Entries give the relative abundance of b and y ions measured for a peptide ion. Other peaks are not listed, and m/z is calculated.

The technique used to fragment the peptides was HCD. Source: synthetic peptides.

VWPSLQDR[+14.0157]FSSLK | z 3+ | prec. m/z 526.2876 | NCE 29
147.113 (3) = y1
260.197 (1) = y2
286.155 (12) = b2
554.311 (3) = y9++
597.828 (7) = y10++
646.354 (100) = y11++
739.394 (2) = y12++
751.446 (1) = y6
1194.648 (1) = y10

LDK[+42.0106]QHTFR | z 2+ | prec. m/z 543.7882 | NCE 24
175.119 (14) = y1
229.118 (6) = b2
322.187 (19) = y2
399.224 (24) = b3
423.235 (29) = y3
429.733 (100) = y6++
487.246 (69) = y7++
527.282 (11) = b4
560.294 (43) = y4
664.341 (17) = b5
688.353 (31) = y5
765.389 (9) = b6
858.458 (18) = y6
912.457 (7) = b7
973.485 (12) = y7

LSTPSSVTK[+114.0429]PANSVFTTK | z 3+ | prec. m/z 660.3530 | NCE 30
147.113 (8) = y1
201.123 (15) = b2
248.160 (7) = y2
302.171 (1) = b3
349.208 (8) = y3
482.759 (29) = y9++
496.277 (16) = y4
573.288 (5) = b6
595.345 (6) = y5
603.828 (12) = y10++
654.351 (10) = y11++
682.377 (13) = y6
703.886 (3) = y12++
747.402 (5) = y13++
790.918 (4) = y14++
796.420 (24) = y7
839.444 (36) = y15++
867.457 (11) = y8
889.968 (7) = y16++
933.484 (3) = y17++
964.510 (100) = y9
1206.648 (6) = y10
1307.695 (9) = y11

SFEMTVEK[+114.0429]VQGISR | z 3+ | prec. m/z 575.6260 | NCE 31
175.119 (19) = y1
235.108 (84) = b2
262.151 (42) = y2
364.150 (43) = b3
375.235 (14) = y3
432.257 (94) = y4
451.264 (11) = y7++
515.786 (14) = y8++
560.315 (100) = y5
565.320 (16) = y9++
615.844 (26) = y10++
659.383 (62) = y6
681.364 (18) = y11++
745.885 (19) = y12++
901.521 (37) = y7
1030.564 (48) = y8
1129.632 (13) = y9
1230.680 (10) = y10